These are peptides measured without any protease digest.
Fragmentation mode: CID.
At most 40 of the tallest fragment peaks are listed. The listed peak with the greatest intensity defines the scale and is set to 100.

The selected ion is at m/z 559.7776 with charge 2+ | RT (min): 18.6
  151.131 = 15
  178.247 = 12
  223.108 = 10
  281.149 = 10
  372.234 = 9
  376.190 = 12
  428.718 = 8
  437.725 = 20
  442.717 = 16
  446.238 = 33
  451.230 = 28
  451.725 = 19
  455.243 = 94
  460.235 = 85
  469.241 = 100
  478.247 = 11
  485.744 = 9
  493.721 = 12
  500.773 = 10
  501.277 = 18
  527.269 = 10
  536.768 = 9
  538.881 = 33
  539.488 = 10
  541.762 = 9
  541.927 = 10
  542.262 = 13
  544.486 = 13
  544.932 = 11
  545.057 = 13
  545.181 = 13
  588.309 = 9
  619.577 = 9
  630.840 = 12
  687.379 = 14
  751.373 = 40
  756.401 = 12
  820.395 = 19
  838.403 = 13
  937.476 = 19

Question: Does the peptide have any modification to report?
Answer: Nope.

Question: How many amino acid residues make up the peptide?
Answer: Its length is 9 residues.

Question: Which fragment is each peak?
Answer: 281.149: y2 +VY, 372.234: b3 +SRK, 501.277: b4 +E, 588.309: b5 +S, 751.373: b6 +Y, 376.190: b6^2, 838.403: b7 +S, 937.476: b8 +V, 469.241: b8^2, 820.395: b7-18, 460.235: b8-18^2

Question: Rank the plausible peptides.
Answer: SRKESYSVY
Confidence: 99%

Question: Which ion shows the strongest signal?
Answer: Ion: b8^2. m/z: 469.241. Corresponds to the first 8 residues (SRKESYSV), charge 2+.